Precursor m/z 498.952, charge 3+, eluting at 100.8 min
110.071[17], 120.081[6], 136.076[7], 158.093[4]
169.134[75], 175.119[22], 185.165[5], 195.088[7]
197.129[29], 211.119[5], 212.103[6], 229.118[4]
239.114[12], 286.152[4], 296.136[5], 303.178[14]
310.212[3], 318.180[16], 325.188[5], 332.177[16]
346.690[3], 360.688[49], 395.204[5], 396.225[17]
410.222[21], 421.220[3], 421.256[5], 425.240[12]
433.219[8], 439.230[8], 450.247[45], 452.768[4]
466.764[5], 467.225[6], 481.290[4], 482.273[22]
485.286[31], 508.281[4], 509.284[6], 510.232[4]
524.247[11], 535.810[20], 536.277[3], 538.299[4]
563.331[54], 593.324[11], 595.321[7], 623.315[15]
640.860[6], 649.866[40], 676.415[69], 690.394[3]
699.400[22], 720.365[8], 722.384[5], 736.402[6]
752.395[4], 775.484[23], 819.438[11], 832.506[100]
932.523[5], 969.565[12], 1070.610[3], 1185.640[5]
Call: PVLDTHGVIIFGAR
Assignment confidence: 0.99
Modified residues: none | Intensity explained: 84% | Bond coverage: 12 of 13 | Species: Homo sapiens | Neutral mass: 1493.834 Da
Labelled peaks:
- imm(H), 110.071
- imm(F), 120.081
- y1-NH3, 158.093
- a2, 169.134
- y1, 175.119
- int. HG, 195.088
- b2, 197.129
- int. TH-CO, 211.119
- int. LD, 229.118
- int. TH, 239.114
- y3-NH3, 286.152
- int. THG, 296.136
- y3, 303.178
- b3, 310.212
- int. IFG, 318.180
- b6++, 332.177
- b7++, 360.688
- int. THGV, 395.204
- b8++, 410.222
- b4, 425.240
- y4-NH3, 433.219
- y4, 450.247
- b9++, 466.764
- int. LDTH, 467.225
- y9++, 485.286
- b5-H2O, 508.281
- y10++, 535.810
- y5, 563.331
- y11++, 593.324
- y12-H2O++, 640.860
- y12++, 649.866
- y6, 676.415
- y13-H2O++, 690.394
- y13++, 699.400
- b7, 720.365
- y7, 775.484
- b8, 819.438
- y8, 832.506
- b9, 932.523
- y9, 969.565
- y10, 1070.610
- y11, 1185.640

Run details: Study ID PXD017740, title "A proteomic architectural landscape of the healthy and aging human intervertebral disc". Species of origin: Homo sapiens. Conditions of this sample: material: intervertebral disc; extract: 4M guanidine hydrochloride extract, tryptic peptides; fraction: high pH reversed-phase fraction 2. Digested with trypsin. Recorded with HCD fragmentation (instrument: Orbitrap Fusion Lumos).